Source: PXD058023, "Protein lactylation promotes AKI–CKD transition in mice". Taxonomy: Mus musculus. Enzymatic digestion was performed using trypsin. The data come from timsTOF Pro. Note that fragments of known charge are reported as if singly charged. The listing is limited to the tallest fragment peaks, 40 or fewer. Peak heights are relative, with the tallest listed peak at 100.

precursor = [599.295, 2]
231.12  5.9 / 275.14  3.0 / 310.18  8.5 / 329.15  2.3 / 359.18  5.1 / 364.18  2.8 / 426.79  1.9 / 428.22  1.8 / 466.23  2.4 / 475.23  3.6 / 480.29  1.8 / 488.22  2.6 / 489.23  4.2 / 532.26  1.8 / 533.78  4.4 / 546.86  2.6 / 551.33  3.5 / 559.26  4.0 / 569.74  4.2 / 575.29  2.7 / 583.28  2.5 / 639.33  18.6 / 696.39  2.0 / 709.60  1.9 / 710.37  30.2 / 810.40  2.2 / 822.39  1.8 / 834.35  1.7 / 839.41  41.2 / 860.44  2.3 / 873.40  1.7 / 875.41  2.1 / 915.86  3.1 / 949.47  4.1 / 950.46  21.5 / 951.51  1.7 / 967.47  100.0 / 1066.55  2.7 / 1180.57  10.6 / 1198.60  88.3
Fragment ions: 967.47 = y7 | 839.41 = y6 | 710.37 = y5 | 950.46 = y7-NH3 | 639.33 = y4 | 310.18 = y2 | 231.12 = b2 | 359.18 = b3 | 533.78 = y8++ | 949.47 = y7-H2O | 559.26 = b5 | 475.23 = y7-H2O++ | 364.18 = int K(lac)Y | 1066.55 = y8 | 488.22 = b4 | 329.15 = int QEA | 822.39 = y6-NH3
Sequence: MVQEAEK(lac)YK [fairly confident]
Elemental formula: C52H84N12O18S
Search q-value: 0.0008
Observed mass: 1196.575 Da
Order not fixed by the main ion series: E6-K7, Y8-K9